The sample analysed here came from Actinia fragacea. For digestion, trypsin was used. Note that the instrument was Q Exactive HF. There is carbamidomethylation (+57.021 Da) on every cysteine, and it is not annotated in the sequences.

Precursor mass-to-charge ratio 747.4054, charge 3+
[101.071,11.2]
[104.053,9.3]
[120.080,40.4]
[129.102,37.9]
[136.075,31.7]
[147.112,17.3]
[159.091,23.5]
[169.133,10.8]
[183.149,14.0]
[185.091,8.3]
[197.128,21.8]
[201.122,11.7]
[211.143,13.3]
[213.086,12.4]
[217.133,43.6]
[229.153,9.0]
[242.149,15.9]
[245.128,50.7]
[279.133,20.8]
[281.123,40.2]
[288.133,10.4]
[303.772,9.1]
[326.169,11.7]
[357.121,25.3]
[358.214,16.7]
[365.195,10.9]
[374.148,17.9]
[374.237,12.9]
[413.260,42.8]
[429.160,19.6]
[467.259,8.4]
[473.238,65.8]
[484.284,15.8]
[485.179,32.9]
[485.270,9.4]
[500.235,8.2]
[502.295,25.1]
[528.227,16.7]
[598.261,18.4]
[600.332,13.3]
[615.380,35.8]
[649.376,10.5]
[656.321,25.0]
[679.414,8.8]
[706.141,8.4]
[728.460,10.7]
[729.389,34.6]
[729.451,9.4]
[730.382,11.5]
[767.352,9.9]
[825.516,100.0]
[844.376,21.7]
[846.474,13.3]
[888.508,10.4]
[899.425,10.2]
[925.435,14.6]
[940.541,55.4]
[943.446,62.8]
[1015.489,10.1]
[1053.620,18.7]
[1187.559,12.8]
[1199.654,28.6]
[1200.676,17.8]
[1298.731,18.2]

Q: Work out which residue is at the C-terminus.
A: Lysine (K)

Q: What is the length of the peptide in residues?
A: Length: 19 residues.

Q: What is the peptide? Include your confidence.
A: WTKPSEDVPFLDPIIQQVK
Estimated probability: 99%

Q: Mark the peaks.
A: y1 (147.112), y3 (374.237), y4 (502.295), y5 (615.380), y6 (728.460), y7 (825.516), y7^2+ (413.260), y8 (940.541), y9 (1053.620), y10 (1200.676), y11^2+ (649.376), b2 (288.133), b7 (844.376), b8 (943.446), b10 (1187.559), y1-18 (129.102), y2-17 (229.153), y4-18 (484.284), y4-17 (485.270), b8-18 (925.435), internal-LDP (326.169), internal-PSED (429.160), internal-PFLD (473.238), internal-PSEDV (528.227), internal-PIIQQV (679.414), imm(Q) (101.071), imm(F) (120.080), imm(W) (159.091)